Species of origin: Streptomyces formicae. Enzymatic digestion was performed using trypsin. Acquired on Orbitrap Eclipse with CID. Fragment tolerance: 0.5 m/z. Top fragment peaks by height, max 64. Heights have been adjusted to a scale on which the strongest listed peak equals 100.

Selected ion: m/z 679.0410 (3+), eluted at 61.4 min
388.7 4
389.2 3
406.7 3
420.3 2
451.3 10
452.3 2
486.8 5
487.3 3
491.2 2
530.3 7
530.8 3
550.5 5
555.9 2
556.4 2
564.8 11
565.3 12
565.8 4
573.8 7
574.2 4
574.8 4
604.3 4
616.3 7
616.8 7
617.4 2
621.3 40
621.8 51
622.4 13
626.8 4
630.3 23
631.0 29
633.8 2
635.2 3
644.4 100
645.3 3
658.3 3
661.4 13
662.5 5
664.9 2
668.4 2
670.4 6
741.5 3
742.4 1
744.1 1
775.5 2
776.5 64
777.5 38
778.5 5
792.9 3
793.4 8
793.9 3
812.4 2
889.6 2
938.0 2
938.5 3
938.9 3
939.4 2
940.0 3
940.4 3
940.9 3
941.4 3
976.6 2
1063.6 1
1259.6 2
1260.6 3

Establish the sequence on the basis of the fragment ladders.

A neutral mass of 2034.101 Da follows from the precursor at m/z 679.0410 with charge 3+.

y ladder, read from the C-terminal end, beginning with water plus a proton (19.018):
y1 451.3: +432.3 = K(+304.21)
y2 550.5: +99.2 = V
y4 776.5: +226.0 = tentatively E + P, or L/I + L/I, order unknown
y5 889.6: +113.1 = L/I
y6 976.6: +87.0 = S
y7 1063.6: +87.0 = S
Remaining mass between the last y ion and MH+: 971.5 = a stretch of undetermined residues

b ladder, starting at 1.007 for a proton, read from the N-terminus:
b1 420.3: +419.3 = D with the terminal +304.21
b3 604.3: +184.0 = tentatively A + L/I, or P + S, order unknown
b4 741.5: +137.2 = H
b5 812.4: +70.9 = A
b ion 1259.6: +447.2 = a stretch of undetermined residues

b 812.4 plus y 1063.6 differs from the neutral mass plus two protons by 160.1 = C(+57.02)

Sequence with mass gaps: (tmtpro)-D{184.0}HAC(cam)SSL{226.0}VK(tmtpro). Leu and Ile weigh the same, so both are written L.

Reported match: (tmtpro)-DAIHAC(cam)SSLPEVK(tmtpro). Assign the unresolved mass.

184.0 Da is AI, whose residues add up to 184.121.
226.0 Da is PE, whose residues add up to 226.095.
The peptide's calculated mass is 2034.107 Da.

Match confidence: 99%
Assignments: 420.3: b1, 451.3: y1, 452.3: y1 13C, 486.8: b6++, 530.3: b7++, 550.5: y2, 564.8: b8-H2O++, 573.8: b8++, 604.3: b3, 621.3: b9-H2O++, 630.3: b9++, 661.4: y3-H2O, 741.5: b4, 742.4: b4 13C, 776.5: y4, 777.5: y4 13C, 793.4: b12++, 812.4: b5, 889.6: y5, 976.6: y6, 1063.6: y7, 1259.6: b9